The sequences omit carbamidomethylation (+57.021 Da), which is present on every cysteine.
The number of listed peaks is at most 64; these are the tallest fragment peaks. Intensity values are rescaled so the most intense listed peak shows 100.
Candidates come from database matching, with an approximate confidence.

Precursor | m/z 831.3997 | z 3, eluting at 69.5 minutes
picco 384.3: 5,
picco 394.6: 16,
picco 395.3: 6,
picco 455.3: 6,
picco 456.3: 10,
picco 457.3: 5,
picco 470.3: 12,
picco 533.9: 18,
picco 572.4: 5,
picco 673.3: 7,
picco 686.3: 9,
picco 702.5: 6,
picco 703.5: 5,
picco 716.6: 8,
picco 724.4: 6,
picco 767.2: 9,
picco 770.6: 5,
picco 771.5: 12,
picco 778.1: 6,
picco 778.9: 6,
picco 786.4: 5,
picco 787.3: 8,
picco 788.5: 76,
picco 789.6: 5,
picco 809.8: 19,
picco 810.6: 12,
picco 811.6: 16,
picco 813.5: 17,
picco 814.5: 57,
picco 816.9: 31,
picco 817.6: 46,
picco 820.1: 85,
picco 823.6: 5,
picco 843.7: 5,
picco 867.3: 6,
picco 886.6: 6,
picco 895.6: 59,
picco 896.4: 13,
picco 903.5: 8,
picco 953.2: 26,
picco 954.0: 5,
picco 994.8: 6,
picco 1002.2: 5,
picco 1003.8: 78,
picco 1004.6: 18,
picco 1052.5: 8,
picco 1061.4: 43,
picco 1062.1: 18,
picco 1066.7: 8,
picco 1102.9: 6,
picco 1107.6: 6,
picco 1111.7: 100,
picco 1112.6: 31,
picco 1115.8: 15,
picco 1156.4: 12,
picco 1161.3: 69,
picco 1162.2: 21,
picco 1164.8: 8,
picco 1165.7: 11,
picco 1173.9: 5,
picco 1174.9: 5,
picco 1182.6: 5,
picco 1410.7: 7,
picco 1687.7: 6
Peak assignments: 394.6 [y7(2+)]; 470.3 [b4-NH3]; 533.9 [y9(2+)]; 572.4 [y5]; 686.3 [b6-NH3]; 716.6 [y12(2+)]; 767.2 [y13(2+)]; 770.6 [y7-H2O]; 771.5 [y7-NH3]; 786.4 [b14-H2O(2+)]; 788.5 [y7]; 789.6 [y7 M+1]; 867.3 [y15(2+)]; 895.6 [y16(2+)]; 903.5 [y8]; 953.2 [y17(2+)]; 1003.8 [y18(2+)]; 1061.4 [y19(2+) or b10]; 1066.7 [y9]; 1111.7 [y20(2+)]; 1161.3 [y21(2+)]; 1687.7 [b15-NH3]
Best match: [Carbamyl]-KVTDTDGTVTSYDYDSEGRLVK - 0.75; K[Carbamyl]VTDTDGTVTSYDYDSEGRLVK - 0.10; something else - 0.15
The fragments leave the site open.
Protein's organism: Bacillus subtilis
Precursor neutral mass: 2491.177 Da

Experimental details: Source organism: Bacillus subtilis subsp. subtilis str. 168. Experimental condition: strain: 168 trp+; material: cells; extract: Lys-C digest; method: LTQ Orbitrap Elite, CID. Peptides were fragmented with CID. Fragments were measured at unit resolution, so match them within 0.5 m/z.